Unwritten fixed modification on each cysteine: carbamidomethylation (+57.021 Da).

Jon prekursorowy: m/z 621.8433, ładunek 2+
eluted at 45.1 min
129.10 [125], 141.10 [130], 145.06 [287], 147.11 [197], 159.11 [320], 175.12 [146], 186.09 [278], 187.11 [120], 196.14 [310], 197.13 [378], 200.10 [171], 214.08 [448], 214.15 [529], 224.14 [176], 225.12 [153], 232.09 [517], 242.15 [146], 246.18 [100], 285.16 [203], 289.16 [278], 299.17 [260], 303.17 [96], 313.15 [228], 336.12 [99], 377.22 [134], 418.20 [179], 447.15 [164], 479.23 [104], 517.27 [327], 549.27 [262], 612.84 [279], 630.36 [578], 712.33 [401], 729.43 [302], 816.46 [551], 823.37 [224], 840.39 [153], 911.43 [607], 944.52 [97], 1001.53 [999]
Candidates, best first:
1) QLGQSVIVENR, probability 0.99
Mods: none
Elemental formula: C52H91N17O18
Error: -0.6 ppm
Share of listed intensity explained: 52%
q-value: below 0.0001
Protein match: Extra-cytoplasmic Solute Receptor (bug, Q1LIR8)
Protein positions: 67-77
Order not fixed by the main ion series: Q1-L2
Peak identities: internal-SV-CO (159.11); y1 (175.12); internal-GQ (186.09); internal-SV (187.11); a2 (214.15); b2-H2O (224.14); b2-NH3 (225.12); b2 (242.15); y2 (289.16); b3 (299.17); y3 (418.20); y4 (517.27); prec-H2O^2 (612.84); y5 (630.36); y6 (729.43); y7 (816.46); y8 (944.52); y9 (1001.53)

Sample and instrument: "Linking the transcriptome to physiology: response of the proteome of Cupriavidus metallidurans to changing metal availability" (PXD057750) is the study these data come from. This one is from Cupriavidus metallidurans CH34. Recorded for this sample: medium: Tris-buffered mineral salt medium with sodium gluconate. The digesting enzyme was trypsin. Setup: Orbitrap Exploris 480, HCD.